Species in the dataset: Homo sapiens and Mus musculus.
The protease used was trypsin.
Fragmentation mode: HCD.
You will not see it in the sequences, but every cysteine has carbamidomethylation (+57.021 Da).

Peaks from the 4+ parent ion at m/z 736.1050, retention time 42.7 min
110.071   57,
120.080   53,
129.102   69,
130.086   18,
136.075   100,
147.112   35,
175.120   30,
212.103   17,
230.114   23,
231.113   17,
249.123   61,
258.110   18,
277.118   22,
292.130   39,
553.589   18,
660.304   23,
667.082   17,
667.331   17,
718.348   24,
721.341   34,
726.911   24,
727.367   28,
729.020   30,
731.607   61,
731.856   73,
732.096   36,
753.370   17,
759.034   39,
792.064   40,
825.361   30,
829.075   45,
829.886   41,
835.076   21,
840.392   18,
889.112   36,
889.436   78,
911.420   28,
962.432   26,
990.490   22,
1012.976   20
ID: EFYQVLHTHKPHFMALHCQEFGGK
Chance of being right: 0.90
Runners-up: none
Modifications: only the fixed ones; Monoisotopic mass: 2940.3952 Da; Share of listed intensity explained: 75%; Backbone bonds with an ion: 9 of 23; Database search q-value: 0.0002; Protein: Inositol polyphosphate-5-phosphatase A (Inpp5a, Q7TNC9); Protein's organism: Mus musculus; Order taken from the database: E1-F2, Y3-Q4, T8-K10, P11-L16, C18-G23
Peak identities: 136.075 is Imm-Y, 889.436 is b14-H2O++, 731.856 is precursor-NH3++++, 129.102 is y1-H2O, 249.123 is a2, 731.607 is precursor-H2O++++, 110.071 is Imm-H, 120.080 is Imm-F, 829.886 is y14++, 792.064 is y20+++, 759.034 is y19+++, 292.130 is int. YQ, 889.112 is y22+++, 147.112 is y1, 721.341 is y18+++, 825.361 is y7, 962.432 is y8, 230.114 is int. QE-CO, 990.490 is b16++, 277.118 is b2, 1012.976 is y17++, 258.110 is int. QE, 553.589 is y14+++, 130.086 is y1-NH3, 667.082 is y22++++, 667.331 is y22++++ isotope